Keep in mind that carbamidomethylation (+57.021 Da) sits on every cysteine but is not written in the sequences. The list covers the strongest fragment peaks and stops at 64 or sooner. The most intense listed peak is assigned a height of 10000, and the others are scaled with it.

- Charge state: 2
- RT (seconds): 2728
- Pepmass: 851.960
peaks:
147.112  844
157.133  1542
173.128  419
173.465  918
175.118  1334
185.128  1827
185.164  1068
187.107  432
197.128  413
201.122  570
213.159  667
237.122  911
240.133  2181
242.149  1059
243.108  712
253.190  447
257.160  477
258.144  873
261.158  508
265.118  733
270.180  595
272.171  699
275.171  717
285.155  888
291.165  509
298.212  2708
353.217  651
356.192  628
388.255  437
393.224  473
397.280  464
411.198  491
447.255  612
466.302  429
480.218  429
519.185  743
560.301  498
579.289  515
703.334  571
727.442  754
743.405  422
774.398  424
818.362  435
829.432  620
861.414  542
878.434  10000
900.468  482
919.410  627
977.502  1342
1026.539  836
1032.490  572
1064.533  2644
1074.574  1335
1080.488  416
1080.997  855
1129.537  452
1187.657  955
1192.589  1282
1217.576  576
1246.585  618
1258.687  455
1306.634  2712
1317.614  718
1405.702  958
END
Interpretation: AIIVNQSVPGTTEAFR (high)
Molecular formula: C75H123N21O24 | Share of listed intensity explained: 50% | Bond coverage: 9 of 15 | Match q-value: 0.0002 | Measured neutral mass: 1701.905 Da | Order taken from the database: A1-I2, P9-E13, A14-F15
Peak identities:
175.12	y1
393.22	y3
878.43	y8
977.50	y9
1064.53	y10
1192.59	y11
1306.63	y12
1405.70	y13
185.13	b2
298.21	b3
397.28	b4
861.41	y8-NH3
157.13	a2
185.16	int(IV-CO)
187.11	int(SV)
197.13	int(VP)
213.16	int(IV)
243.11	int(NQ)

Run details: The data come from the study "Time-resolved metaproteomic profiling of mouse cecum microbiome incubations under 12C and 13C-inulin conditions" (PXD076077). The digest was prepared with trypsin. The measurements used Orbitrap Fusion as the mass spectrometer and HCD for fragmentation.